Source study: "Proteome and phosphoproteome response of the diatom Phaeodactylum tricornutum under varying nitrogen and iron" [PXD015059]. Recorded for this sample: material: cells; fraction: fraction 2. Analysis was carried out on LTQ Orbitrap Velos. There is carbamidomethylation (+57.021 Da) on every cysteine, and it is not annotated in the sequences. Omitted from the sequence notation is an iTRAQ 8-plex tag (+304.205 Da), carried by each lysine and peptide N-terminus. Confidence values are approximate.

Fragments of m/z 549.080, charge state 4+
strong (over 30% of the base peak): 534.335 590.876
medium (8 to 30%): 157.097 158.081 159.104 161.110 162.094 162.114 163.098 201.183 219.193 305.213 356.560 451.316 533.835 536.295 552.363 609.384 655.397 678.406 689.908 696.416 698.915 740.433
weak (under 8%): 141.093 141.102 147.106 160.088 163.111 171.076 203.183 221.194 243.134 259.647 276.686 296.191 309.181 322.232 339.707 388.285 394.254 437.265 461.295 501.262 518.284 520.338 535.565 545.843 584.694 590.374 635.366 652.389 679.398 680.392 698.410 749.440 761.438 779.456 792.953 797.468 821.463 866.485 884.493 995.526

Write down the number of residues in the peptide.
Number of residues: 13.

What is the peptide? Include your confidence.
SGSVKIESTSGTK
ID confidence: 99%

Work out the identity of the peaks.
243.134 = internal-IE; 276.686 = y2++; 296.191 = y3-H2O++; 305.213 = cleaved tag; 339.707 = y4-H2O++; 451.316 = y1; 518.284 = b3-H2O; 534.335 = b5++; 536.295 = b3; 552.363 = y2; 590.876 = b6++; 609.384 = y3; 635.366 = b4; 655.397 = b7++; 678.406 = y4-H2O; 689.908 = b8-H2O++; 696.416 = y4; 698.915 = b8++; 740.433 = b9-H2O++; 749.440 = b9++; 779.456 = y5-H2O; 792.953 = b10++; 797.468 = y5; 821.463 = b11++; 866.485 = y6-H2O; 884.493 = y6; 995.526 = y7-H2O

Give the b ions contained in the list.
b3, b4, b5, b6, b7, b8, b9, b10 and b11.

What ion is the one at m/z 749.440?
m/z 749.440: b9++, the first 9 residues (SGSVKIEST), charge 2+.

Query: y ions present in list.
y1, y2, y3, y4, y5 and y6.